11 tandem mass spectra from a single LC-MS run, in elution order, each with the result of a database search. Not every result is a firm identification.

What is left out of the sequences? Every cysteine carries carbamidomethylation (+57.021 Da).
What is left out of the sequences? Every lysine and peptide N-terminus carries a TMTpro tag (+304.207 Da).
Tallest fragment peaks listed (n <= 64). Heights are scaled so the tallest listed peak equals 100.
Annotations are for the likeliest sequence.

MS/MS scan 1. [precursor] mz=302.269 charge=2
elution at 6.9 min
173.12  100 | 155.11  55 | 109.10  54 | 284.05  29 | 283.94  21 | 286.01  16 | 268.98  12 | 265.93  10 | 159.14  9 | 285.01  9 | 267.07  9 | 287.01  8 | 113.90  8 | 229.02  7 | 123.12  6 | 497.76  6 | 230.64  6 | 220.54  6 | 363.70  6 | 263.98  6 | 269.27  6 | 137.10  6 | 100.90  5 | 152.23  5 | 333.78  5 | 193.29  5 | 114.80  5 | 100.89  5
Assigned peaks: nothing assigned
Possible identities: none found

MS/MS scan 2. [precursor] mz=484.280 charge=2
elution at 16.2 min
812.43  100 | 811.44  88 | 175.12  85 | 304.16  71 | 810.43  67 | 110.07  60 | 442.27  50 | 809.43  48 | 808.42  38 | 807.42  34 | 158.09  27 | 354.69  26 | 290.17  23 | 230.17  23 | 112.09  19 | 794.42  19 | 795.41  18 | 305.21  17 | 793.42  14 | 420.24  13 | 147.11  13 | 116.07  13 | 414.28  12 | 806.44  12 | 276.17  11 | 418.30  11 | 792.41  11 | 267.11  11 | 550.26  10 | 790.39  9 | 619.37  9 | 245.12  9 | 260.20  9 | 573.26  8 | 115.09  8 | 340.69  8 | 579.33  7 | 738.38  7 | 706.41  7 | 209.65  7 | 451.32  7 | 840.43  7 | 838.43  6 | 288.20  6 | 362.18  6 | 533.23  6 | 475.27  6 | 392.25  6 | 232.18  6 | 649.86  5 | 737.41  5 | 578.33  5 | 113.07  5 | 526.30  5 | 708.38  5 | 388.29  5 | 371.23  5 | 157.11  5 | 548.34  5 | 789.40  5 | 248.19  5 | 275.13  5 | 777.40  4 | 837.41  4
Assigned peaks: 112.09: Imm-R-NH3, 157.11: y1-H2O, 158.09: y1-NH3, 175.12: y1, 245.12: y2-NH3, 305.21: tag ion, 418.30: b1, 475.27: p-H2O^2, 533.23: y6-NH3, 550.26: y6, 619.37: b4, 706.41: b5
Possible identities:
1. ISGGSSR [0.65]

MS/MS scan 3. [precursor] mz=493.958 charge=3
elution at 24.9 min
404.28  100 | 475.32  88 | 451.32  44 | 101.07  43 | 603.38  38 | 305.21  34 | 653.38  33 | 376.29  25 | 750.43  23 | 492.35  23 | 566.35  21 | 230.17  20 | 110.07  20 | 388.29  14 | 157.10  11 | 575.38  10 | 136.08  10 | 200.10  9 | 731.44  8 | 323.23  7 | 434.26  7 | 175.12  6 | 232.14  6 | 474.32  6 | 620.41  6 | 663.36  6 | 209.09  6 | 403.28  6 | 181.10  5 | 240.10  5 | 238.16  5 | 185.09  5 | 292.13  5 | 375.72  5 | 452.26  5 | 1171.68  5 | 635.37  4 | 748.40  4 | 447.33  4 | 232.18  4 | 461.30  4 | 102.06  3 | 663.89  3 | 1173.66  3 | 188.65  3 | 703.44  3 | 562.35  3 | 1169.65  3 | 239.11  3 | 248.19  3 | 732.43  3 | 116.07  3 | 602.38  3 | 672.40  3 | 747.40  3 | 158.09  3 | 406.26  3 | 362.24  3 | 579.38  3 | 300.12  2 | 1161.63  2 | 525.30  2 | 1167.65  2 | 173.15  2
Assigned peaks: nothing assigned
Possible identities: not identified

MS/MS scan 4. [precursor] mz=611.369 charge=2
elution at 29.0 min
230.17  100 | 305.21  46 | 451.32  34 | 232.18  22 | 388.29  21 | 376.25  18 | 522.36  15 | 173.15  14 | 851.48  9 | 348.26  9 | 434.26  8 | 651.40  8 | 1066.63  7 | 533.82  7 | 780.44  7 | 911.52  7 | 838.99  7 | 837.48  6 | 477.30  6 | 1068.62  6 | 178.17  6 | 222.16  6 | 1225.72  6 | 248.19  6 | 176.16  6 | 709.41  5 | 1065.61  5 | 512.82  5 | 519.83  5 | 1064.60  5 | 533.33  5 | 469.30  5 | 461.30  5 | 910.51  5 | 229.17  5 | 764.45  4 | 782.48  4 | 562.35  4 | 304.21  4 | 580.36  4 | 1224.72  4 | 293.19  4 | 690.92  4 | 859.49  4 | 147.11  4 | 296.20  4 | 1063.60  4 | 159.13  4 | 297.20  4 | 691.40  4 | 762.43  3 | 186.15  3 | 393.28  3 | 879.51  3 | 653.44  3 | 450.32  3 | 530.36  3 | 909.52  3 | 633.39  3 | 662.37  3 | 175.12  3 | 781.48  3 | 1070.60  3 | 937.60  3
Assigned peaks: nothing assigned
Possible identities: unassigned

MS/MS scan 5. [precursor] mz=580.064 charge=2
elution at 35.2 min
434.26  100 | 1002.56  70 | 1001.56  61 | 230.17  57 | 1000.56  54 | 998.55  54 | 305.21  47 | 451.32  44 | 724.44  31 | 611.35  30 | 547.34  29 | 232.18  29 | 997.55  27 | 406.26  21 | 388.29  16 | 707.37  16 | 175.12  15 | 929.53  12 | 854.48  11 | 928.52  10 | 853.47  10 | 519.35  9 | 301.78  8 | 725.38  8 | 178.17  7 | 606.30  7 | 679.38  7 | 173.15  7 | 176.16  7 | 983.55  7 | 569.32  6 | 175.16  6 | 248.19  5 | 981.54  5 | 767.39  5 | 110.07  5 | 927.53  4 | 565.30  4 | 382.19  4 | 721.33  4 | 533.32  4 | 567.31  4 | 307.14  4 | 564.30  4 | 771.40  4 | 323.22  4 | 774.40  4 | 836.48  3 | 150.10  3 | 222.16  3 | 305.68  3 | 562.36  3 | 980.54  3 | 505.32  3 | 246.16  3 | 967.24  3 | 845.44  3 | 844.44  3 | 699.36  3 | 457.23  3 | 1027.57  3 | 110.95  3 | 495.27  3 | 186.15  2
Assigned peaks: nothing assigned
Possible identities: not identified

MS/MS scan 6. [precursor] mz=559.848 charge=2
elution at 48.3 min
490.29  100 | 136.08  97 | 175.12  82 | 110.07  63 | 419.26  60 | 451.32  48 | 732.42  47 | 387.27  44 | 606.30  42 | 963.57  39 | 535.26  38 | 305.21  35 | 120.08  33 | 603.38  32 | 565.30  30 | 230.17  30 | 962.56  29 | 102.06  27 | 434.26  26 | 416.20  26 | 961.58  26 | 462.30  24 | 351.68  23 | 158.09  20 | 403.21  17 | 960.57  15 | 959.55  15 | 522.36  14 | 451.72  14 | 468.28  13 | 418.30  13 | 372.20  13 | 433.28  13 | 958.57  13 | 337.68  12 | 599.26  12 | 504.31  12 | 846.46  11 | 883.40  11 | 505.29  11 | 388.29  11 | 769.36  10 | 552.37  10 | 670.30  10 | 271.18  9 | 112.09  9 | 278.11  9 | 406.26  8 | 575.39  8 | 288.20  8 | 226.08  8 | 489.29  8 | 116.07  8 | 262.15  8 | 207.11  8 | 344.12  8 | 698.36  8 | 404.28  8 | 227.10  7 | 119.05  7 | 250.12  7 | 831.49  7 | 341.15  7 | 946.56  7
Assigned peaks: 112.09: Imm-R-NH3, 158.09: y1-NH3, 175.12: y1, 271.18: y2-NH3, 288.20: y2, 305.21: tag ion, 387.27: y3, 433.28: b1, 504.31: b2, 732.42: b4, 831.49: b5
Possible identities:
1. QALDVIR [0.75]
Further peaks fit a co-eluting peptide: NALENYAYNM(ox)R, 3+, precursor 560.28. Ions: 490.29: b2, 599.26: y4, 603.38: b3, 670.30: y5, 846.46: b5

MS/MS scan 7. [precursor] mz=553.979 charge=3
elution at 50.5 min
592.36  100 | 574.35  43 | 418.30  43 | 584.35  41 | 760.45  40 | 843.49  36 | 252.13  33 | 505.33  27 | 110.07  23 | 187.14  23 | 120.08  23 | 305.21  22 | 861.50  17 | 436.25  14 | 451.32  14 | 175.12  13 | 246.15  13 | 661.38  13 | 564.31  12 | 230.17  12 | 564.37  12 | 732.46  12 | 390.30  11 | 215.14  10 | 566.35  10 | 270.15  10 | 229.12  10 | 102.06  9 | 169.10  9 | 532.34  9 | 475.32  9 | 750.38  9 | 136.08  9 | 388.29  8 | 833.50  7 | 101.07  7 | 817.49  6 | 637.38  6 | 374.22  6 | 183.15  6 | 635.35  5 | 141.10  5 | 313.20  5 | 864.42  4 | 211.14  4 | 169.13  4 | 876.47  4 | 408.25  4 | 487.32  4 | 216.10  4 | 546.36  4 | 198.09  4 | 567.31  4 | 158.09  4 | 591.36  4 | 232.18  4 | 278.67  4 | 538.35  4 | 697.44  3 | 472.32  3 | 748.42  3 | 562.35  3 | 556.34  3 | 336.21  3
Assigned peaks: 101.07: Imm-Q, 158.09: y1-NH3, 175.12: y1, 305.21: tag ion, 374.22: y3, 436.25: b1, 564.31: b2, 584.35: y5, 635.35: b3, 697.44: y6, 750.38: b4
Possible identities:
1. MQADGRLPLAQR [0.85]
Elemental formula: C64[13C]7H123N21[15N]2O20S

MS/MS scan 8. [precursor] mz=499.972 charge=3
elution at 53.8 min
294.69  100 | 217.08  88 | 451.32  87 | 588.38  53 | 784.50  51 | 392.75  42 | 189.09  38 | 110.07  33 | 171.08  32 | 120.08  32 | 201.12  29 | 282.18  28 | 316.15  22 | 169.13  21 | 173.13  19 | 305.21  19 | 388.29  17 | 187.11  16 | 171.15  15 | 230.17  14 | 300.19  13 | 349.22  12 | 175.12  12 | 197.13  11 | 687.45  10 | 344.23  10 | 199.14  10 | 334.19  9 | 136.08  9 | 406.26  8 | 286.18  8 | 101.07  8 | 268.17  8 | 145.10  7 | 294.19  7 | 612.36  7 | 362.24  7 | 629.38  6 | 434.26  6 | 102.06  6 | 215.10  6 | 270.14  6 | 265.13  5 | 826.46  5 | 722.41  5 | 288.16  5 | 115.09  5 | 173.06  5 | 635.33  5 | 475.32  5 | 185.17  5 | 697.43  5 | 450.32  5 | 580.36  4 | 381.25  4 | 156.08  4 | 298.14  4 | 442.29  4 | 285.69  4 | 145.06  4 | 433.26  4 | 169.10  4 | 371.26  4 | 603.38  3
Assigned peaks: nothing assigned
Possible identities: unidentified

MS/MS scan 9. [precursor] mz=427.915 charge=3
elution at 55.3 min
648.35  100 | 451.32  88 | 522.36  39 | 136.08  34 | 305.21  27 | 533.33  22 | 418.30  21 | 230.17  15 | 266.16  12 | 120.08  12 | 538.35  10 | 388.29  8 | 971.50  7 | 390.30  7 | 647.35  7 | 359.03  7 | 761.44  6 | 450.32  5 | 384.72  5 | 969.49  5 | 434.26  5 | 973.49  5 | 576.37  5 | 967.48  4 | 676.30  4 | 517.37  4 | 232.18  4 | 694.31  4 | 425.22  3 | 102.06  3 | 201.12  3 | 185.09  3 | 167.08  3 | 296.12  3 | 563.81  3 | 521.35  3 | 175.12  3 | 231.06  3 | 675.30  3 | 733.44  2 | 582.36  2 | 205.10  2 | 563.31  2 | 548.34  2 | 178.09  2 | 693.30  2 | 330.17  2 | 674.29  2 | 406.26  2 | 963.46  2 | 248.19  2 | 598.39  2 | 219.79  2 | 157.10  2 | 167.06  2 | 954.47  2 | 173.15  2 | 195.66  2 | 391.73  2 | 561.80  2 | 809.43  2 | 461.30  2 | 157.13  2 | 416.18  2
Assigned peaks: nothing assigned
Possible identities: no confident match

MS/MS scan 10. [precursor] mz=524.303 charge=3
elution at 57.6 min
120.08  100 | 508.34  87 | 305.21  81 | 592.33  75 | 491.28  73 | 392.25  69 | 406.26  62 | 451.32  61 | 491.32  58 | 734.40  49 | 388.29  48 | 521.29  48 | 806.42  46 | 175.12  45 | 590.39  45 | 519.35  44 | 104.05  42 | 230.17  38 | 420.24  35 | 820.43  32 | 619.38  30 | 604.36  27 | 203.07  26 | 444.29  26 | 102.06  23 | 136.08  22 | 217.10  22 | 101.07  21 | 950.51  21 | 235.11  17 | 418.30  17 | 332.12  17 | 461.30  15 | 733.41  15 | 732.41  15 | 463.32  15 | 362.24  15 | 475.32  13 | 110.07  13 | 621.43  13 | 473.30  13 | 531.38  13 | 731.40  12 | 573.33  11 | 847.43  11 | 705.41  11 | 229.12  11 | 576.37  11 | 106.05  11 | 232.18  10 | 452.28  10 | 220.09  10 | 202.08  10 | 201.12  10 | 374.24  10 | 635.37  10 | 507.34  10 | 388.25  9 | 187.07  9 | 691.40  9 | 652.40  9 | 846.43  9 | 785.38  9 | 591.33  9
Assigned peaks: 106.05: y1, 202.08: y2-H2O, 203.07: y2-NH3, 220.09: y2, 305.21: tag ion, 374.24: y4-H2O^2, 392.25: a1, 420.24: b1, 491.28: b2, 576.37: a3, 604.36: b3, 635.37: y3-NH3, 652.40: y3, 691.40: b4, 806.42: b5, 950.51: y6-NH3
Possible identities:
1. DALSDLKNS [0.98]
Elemental formula: C55[13C]14H117N13[15N]4O23

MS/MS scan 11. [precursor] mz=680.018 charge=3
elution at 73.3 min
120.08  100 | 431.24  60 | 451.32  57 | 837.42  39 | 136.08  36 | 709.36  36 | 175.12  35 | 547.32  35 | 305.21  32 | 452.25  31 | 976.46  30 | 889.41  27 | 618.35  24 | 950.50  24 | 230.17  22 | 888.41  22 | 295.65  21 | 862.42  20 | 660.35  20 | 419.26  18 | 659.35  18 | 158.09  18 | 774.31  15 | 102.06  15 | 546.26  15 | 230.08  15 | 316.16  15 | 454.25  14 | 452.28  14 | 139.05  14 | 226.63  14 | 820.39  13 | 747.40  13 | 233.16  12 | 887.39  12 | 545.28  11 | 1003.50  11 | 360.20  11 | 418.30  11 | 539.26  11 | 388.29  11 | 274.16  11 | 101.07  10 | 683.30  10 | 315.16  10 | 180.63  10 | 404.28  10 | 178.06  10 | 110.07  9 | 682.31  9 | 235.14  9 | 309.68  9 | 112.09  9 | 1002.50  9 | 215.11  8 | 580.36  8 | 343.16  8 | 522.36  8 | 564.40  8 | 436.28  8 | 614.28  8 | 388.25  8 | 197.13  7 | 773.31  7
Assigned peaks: nothing assigned
Possible identities: unidentified

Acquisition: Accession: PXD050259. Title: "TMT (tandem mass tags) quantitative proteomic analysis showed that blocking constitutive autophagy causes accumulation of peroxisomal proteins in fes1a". Species sampled: Arabidopsis thaliana. Conditions of this sample: material: seedlings; medium: MS solid medium. Proteins were subjected to digestion with trypsin. Spectra were acquired by HCD fragmentation; the instrument was Q Exactive HF.